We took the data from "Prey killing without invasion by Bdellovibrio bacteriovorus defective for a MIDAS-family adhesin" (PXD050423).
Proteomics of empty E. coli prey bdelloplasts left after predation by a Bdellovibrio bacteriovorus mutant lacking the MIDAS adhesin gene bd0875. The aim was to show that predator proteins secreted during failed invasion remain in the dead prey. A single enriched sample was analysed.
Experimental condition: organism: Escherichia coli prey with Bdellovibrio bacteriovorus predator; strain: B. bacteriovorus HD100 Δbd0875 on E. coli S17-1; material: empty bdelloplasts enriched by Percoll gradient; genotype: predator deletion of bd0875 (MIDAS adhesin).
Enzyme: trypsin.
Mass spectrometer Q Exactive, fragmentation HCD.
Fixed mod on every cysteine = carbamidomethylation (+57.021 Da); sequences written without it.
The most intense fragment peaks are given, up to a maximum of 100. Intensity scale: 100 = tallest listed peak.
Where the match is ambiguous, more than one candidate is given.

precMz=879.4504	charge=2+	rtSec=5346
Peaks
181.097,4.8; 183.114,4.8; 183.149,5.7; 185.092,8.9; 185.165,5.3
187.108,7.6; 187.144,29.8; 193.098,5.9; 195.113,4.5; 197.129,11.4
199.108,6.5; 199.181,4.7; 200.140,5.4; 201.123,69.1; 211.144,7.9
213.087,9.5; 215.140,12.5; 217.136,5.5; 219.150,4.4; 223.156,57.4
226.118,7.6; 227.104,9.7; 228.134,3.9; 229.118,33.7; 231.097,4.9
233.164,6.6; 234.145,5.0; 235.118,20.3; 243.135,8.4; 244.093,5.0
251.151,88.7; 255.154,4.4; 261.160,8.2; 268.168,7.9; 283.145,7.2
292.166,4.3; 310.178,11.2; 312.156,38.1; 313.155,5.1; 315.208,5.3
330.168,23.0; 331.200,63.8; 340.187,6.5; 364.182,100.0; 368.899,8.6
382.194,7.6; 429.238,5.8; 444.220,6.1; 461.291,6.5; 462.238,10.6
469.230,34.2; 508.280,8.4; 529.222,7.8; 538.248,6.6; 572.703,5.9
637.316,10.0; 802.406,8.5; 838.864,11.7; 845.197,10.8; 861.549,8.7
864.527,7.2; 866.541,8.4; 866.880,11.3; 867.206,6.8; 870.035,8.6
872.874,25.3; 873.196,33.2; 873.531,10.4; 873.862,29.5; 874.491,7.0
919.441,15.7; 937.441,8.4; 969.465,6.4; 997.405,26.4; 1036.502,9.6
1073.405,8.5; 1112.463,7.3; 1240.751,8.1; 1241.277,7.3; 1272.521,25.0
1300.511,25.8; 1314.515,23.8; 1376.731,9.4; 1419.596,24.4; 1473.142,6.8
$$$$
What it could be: {"HLMPELESVFLMPSK": "99%"}
PTMs: none
Chemical formula: C80H128N18O22S2
Calculated monoisotopic mass: 1756.8892 Da
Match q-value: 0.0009
Neutral mass: 1756.886 Da
Order not fixed by the main ion series: H1-L2, P4-S8, F10-L11, S14-K15
Ions assigned: 364.182 b3-H2O, 251.151 b2, 331.200 y3, 223.156 a2, 312.156 int(LES-H2O), 469.230 b8++, 330.168 int(LES), 919.441 b8-H2O, 462.238 y4, 1036.502 b9, 1376.731 y12, 802.406 y14-NH3++, 937.441 b8, 382.194 b3, 340.187 int(PEL), 444.220 y4-H2O, 429.238 int(LESV), 234.145 y2